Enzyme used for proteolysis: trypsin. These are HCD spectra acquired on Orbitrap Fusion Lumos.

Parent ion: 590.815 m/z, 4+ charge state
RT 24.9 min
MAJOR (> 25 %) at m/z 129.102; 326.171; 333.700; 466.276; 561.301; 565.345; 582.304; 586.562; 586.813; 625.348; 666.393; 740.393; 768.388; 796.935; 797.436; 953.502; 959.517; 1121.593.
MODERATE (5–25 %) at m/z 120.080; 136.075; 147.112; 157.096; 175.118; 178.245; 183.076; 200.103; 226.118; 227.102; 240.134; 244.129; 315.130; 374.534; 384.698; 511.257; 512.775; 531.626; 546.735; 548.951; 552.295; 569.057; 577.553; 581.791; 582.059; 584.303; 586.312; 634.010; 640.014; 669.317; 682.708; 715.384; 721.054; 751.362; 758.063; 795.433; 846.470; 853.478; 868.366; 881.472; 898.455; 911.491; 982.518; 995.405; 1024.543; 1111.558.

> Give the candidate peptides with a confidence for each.
AQDKPEVITEKPAGTETVYKR 99%

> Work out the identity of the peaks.
175.118: y1 +R, 466.276: y3 +YK, 565.345: y4 +V, 666.393: y5 +T, 333.700: y5(2+), 795.433: y6 +E, 953.502: y8 +GT, 1024.543: y9 +A, 512.775: y9(2+), 1121.593: y10 +P, 561.301: y10(2+), 374.534: y10(3+), 625.348: y11(2+) +K, 740.393: y13(2+) +TE, 796.935: y14(2+) +I, 531.626: y14(3+), 846.470: y15(2+) +V, 959.517: y17(2+) +PE, 640.014: y17(3+), 682.708: y18(3+) +K, 721.054: y19(3+) +D, 200.103: b2 +AQ, 315.130: b3 +D, 669.317: b6 +KPE, 768.388: b7 +V, 384.698: b7(2+), 881.472: b8 +I, 982.518: b9 +T, 1111.558: b10 +E, 898.455: b17(2+), 552.295: y10-H2O(2+), 183.076: b2-NH3, 751.362: b7-NH3, 853.478: a8, 586.312: parent-H2O(4+), 586.562: parent-NH3(4+), 226.118: int PAG, 227.102: int PE, 244.129: int DK, 326.171: int PEV, 136.075: immonium Y, 586.813: parent-NH3(4+) M+1, 797.436: y14(2+) M+1